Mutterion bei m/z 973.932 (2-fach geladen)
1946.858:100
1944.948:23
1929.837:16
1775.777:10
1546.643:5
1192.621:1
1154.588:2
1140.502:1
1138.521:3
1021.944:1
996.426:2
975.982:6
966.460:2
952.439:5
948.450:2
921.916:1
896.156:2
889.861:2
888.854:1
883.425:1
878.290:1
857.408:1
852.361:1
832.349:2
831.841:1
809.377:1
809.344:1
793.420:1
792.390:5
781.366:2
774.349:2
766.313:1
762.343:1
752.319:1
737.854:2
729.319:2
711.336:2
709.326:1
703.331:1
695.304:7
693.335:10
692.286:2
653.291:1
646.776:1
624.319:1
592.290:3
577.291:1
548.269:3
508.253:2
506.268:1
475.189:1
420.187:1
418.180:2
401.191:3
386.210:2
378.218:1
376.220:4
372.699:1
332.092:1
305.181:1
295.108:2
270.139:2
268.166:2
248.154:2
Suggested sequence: ATLDFM(+15.99)NWC(+57.02)VTSEAGTK
Reliability: 99%
Chemical formula: C83H127N21O29S2
Cleavages seen: 9 of 16
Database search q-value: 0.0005
Order not fixed by the main ion series: A1-D4, C9-V10, S12-E13, G15-K17
Assigned peaks:
1946.858,p
693.335,y7
695.304,b6
952.439,y9
1546.643,y13
376.220,y4
1138.521,y10
548.269,b5
592.290,y6
268.166,b3-H2O
809.344,b7
305.181,y3

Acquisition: Proteins were subjected to digestion with trypsin.